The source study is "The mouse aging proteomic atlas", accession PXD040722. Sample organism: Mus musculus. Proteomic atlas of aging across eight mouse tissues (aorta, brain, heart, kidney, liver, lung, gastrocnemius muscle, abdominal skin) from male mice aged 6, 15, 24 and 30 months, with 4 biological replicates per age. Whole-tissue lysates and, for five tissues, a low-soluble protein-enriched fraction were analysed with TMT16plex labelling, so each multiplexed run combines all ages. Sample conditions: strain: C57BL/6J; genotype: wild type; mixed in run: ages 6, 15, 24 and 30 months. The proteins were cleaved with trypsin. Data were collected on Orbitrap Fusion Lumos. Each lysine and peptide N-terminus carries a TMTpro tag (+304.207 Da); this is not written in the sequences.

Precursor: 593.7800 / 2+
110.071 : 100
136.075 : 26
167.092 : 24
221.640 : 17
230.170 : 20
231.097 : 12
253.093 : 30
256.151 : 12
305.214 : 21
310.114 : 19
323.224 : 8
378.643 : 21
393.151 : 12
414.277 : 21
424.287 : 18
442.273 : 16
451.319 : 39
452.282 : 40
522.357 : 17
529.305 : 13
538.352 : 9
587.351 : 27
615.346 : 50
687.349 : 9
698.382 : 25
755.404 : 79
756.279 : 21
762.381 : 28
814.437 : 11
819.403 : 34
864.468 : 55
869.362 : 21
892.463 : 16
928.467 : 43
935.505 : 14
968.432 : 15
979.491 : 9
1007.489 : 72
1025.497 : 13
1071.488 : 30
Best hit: FYM[+15.9949]GHDP
Probability correct: 0.99
Molecular formula: C48[13C]7H76N10[15N]2O15S | Calculated monoisotopic mass: 1185.5449 Da | Share of listed intensity explained: 56% | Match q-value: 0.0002 | Source protein: NADH dehydrogenase [ubiquinone] 1 alpha subcomplex subunit 6 (Ndufa6, Q9CQZ5) | Residues: 125-131 | Taxon: Mus musculus | Order not fixed by the main ion series: none
Assignments: 110.07 immonium H, 136.08 immonium Y, 231.10 y2, 305.21 whole tag, 310.11 int. GHD, 424.29 a1, 452.28 b1, 587.35 a2, 615.35 b2, 698.38 b3-CH4SO, 755.40 b4-CH4SO, 762.38 b3, 819.40 b4, 892.46 b5-CH4SO, 1007.49 b6-CH4SO, 1071.49 b6